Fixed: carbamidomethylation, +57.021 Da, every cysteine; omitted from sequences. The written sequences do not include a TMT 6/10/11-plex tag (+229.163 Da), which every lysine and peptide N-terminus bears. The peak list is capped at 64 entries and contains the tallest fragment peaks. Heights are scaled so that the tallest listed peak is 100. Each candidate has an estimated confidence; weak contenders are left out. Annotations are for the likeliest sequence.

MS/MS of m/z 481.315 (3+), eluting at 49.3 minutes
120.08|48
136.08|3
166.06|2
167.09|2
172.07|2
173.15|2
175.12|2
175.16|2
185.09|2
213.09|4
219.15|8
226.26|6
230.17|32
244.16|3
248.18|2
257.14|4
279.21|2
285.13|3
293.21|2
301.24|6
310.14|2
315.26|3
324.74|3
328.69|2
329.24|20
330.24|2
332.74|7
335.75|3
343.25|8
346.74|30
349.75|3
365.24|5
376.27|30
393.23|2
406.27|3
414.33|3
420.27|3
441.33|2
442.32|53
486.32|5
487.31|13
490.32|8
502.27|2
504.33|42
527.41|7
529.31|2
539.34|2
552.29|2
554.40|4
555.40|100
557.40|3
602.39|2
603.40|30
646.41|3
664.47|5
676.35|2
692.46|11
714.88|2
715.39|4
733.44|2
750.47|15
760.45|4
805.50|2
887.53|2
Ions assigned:
* 376.27 = y1
* 504.33 = y2
* 603.40 = y3
* 750.47 = y4
* 887.53 = y5
* 329.24 = b1
* 442.32 = b2
* 555.40 = b3
* 692.46 = b4
* 346.74 = b4(2+)
* 420.27 = b5(2+)
* 486.32 = y2-H2O
* 487.31 = y2-NH3
* 244.16 = y2-NH3(2+)
* 733.44 = y4-NH3
* 301.24 = a1
* 414.33 = a2
* 527.41 = a3
* 664.47 = a4
* 257.14 = internal HF-CO
* 285.13 = internal HF
* 120.08 = imm. F
* 230.17 = intact tag
Matches: {"VLLHFVQK": "99%"}
Calculated monoisotopic mass: 1440.9223 Da | Intensity explained: 79% | Cleavages seen: 7 of 7 | From protein: Prostamide/prostaglandin F synthase (PRXL2B, Q8TBF2) | Location: 158-165 | Taxon: Homo sapiens | Measured neutral mass: 1440.923 Da | Residues the ladder does not order: none

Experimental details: organism=Homo sapiens. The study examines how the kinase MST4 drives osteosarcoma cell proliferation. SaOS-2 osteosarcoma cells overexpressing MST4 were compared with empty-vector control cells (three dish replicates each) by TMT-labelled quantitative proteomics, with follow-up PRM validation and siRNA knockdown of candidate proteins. Cell pellets lysed in SDT buffer, FASP trypsin digestion, TMT 6-plex labelling, high-pH reverse-phase fractionation, nanoLC C18 separation, Orbitrap data-dependent top10 HCD acquisition in positive mode. Recorded for this sample: strain: SaOS-2; material: osteosarcoma cells; tmt mix: MST4 overexpression and empty vector control, three replicates each. The proteins underwent trypsin digestion. Acquired on Orbitrap Fusion with HCD.